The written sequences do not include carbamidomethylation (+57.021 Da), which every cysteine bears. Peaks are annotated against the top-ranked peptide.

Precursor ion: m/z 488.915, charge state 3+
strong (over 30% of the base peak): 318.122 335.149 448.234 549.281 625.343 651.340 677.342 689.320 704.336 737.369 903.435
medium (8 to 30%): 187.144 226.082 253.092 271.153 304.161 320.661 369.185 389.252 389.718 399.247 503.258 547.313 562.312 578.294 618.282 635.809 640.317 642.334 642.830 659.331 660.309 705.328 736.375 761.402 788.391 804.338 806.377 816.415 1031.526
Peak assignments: 335.149 [y2 +CR] | 448.234 [y3 +I] | 549.281 [y4 +T] | 677.342 [y5 +Q] | 806.377 [y6 +E] | 903.435 [y7 +P] | 1031.526 [y8 +K] | 651.340 [y11 2+ +GGR] | 562.312 [b5] | 318.122 [y2-NH3] | 659.331 [y5-H2O] | 660.309 [y5-NH3] | 642.830 [y11-NH3 2+] | 642.334 [b6-NH3] | 271.153 [int(GGR)] | 399.247 [int(GGRK)]
Candidate peptides:
1. YGGRKPEQTICR [90%]
Modified residues: only the fixed ones
Molecular formula: C61H101N21O19S
Cleavages seen: 8 of 11
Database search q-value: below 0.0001
Neutral mass: 1463.723 Da
Order taken from the database: G2-R4, C11-R12

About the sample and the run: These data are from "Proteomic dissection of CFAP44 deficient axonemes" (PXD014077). The sample was sourced from Leishmania mexicana MHOM/GT/2001/U1103. Protein digestion was performed with trypsin. Data were collected with HCD fragmentation on Q Exactive.